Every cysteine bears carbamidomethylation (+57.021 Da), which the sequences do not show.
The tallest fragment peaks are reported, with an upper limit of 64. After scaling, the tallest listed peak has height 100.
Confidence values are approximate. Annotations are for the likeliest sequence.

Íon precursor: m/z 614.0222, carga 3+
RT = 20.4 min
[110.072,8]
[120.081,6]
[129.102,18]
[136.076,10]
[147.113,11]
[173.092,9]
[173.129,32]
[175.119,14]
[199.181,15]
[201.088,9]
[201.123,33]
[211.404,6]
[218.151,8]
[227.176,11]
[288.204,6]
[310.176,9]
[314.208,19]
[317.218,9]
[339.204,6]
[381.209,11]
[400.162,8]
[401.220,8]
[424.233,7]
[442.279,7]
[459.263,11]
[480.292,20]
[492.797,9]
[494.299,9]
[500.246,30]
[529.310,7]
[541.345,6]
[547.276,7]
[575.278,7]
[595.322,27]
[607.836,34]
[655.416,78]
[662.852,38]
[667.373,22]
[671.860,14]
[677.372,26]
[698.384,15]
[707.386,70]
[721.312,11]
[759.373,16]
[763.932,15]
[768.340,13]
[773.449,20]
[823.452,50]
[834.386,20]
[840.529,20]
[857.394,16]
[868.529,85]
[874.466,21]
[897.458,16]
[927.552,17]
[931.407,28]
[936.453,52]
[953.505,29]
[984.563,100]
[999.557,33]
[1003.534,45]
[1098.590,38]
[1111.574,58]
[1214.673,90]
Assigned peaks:
ion	m/z
y1 +K	147.11
y2 +A	218.15
y3 +V	317.22
y7	655.42
y9 +GK	840.53
y10 +S	927.55
y11 2+ +G	492.80
y13 +TE	1214.67
y13 2+	607.84
y14 2+ +Q	671.86
y15 2+ +A	707.39
y16 2+ +L	763.93
b2 +SL	201.12
b3 +L	314.21
b14 2+	677.37
y1-H2O	129.10
y15-H2O 2+	698.38
a2	173.13
internal-PAAV	339.20
Peptide call: SLLLAQTEGSGKPAAVVAK
Probability: 99%
Other candidates: -
Modifications: none | Intensity explained: 35% | Backbone bonds with an ion: 13 of 18 | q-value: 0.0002 | Protein: Elongation factor Ts, mitochondrial (EFTS, A0A7S0UP34) | Precursor neutral mass: 1839.045 Da | Order taken from the database: S1-L2, T7-E8, G11-K12, P13-A14, A15-V16

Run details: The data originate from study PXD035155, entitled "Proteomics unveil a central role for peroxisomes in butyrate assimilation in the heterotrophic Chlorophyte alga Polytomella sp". The sample material stems from Polytomella sp. SAG 198.80. Recorded for this sample: strain: SAG 198.80; material: cells; medium: HBP medium with butyrate (1 gC/L); time: exponential growth phase. Peptides were produced with trypsin as the protease. Instrument of acquisition: Q Exactive HF.